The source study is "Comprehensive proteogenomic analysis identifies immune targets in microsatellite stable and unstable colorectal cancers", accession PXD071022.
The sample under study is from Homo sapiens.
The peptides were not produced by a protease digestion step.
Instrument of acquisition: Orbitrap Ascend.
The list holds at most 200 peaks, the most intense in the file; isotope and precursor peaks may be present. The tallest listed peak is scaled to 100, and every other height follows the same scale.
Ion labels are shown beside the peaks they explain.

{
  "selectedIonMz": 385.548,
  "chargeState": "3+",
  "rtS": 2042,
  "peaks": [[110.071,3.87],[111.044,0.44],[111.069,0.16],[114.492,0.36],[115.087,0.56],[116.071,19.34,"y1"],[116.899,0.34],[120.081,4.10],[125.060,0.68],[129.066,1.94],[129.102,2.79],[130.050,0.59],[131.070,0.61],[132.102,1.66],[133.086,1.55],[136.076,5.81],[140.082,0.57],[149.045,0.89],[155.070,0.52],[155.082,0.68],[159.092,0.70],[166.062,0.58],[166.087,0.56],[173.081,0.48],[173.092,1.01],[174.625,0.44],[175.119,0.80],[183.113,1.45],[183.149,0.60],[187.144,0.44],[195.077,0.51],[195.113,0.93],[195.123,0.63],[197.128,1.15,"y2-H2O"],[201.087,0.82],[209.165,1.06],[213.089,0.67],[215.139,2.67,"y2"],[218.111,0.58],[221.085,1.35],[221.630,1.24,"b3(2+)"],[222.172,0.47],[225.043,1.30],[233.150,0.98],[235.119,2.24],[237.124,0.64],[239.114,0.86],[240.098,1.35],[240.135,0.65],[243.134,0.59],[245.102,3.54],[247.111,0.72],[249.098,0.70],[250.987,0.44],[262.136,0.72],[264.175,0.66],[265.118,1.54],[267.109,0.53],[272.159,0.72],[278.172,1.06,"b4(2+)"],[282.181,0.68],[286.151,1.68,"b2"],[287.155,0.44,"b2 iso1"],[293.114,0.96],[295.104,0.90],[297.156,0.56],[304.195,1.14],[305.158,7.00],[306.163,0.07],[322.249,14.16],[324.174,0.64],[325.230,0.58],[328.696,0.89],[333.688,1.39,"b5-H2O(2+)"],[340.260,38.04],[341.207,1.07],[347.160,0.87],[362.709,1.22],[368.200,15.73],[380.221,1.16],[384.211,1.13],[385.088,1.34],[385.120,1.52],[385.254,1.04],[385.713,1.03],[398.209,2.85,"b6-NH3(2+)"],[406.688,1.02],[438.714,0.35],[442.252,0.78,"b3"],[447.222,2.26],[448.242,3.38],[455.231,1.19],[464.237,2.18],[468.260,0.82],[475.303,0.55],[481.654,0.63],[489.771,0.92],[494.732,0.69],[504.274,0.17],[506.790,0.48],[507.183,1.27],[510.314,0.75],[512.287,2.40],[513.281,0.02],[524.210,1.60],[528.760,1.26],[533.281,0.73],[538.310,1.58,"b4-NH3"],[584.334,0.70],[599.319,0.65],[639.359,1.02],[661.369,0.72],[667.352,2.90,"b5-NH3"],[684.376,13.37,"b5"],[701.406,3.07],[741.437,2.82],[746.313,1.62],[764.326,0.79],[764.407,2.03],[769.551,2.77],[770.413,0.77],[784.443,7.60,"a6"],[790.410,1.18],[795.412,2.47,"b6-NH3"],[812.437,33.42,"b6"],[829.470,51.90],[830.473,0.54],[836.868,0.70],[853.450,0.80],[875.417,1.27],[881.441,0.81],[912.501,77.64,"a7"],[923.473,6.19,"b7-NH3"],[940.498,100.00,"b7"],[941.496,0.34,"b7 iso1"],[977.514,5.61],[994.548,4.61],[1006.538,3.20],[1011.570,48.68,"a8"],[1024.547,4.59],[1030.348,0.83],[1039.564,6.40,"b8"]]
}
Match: RERLEQQVP (firm, 99%)
Monoisotopic mass: 1153.6204 Da; Bonds covered: 7 of 8; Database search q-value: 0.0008; Protein's organism: Homo sapiens; Order not fixed by the main ion series: R1-E2